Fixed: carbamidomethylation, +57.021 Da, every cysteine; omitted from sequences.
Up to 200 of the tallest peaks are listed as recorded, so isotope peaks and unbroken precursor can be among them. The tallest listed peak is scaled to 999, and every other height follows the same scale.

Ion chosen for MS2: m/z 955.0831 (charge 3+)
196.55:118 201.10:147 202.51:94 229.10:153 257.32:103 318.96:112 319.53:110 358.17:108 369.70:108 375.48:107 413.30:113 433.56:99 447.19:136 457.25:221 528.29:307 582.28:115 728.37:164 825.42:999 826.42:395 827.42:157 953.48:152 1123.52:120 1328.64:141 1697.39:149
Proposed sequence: GAQSEMSDPDAPSFDPMFQPAEAPGQR (prob. 60%)
Observed mass: 2862.227 Da
What each peak is:
457.25	y4
528.29	y5
728.37	y7
825.42	y8
953.48	y9
1328.64	y12
201.10	int PM-CO
229.10	int PM
447.19	int PSFD
826.42	y8+i
827.42	y8+2i

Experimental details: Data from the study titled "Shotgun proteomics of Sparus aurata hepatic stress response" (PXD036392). The sample under study is from Sparus aurata. Sample details: material: liver; trial: net handling; time: 45 days. Digestion was done with trypsin. These spectra were measured on Q Exactive.